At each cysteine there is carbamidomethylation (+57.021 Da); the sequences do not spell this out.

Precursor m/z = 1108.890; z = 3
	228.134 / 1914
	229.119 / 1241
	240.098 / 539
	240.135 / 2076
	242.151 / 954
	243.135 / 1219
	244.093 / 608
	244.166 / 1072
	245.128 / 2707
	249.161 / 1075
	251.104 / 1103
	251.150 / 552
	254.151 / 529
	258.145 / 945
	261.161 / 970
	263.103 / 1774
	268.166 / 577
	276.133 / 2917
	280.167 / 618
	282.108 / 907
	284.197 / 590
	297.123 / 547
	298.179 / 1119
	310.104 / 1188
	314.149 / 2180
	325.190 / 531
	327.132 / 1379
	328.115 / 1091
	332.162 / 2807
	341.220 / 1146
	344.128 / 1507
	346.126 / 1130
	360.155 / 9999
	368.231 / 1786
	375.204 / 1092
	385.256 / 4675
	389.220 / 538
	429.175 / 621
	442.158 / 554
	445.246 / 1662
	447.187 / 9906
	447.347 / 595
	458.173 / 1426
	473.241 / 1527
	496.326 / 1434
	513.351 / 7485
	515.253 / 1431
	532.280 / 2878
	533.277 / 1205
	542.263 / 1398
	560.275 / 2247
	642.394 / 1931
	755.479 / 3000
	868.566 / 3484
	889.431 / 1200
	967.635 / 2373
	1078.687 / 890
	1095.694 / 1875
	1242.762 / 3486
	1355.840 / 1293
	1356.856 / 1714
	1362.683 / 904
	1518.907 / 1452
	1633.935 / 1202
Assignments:
mz,ion
385.26,y3 +PIR
513.35,y4 +K
642.39,y5 +E
755.48,y6 +L
868.57,y7 +I
967.64,y8 +V
1095.69,y9 +Q
1242.76,y10 +F
1355.84,y11 +L
1518.91,y12 +Y
1633.94,y13 +D
332.16,b3 +SPF
447.19,b4 +D
560.28,b5 +I
889.43,b8 +ITD
368.23,y3-NH3
496.33,y4-NH3
314.15,b3-H2O
429.18,b4-H2O
542.26,b5-H2O
532.28,a5
228.13,int QV
229.12,int DI
240.14,int EK-H2O
243.14,int LE
245.13,int PF
258.15,int EK
261.16,int LF
263.10,int FD
276.13,int FQ
327.13,int DNP
328.12,int TED-H2O
341.22,int QVI
344.13,int PDM
346.13,int TED
360.16,int PFD
375.20,int FQV
389.22,int LFQ
442.16,int DNPD
458.17,int NPDM
473.24,int PFDI
Proposed sequence: SPFDIITDNPDMNTEDYLFQVILEKPIR selected as M+1 (more likely than not, 80%)
Neutral mass: 3323.648 Da (M+1 peak)

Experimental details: The sample comes from Homo sapiens. Conditions of this sample: material: urinary exosomes. The protease used was trypsin. Method used for fragmentation: HCD.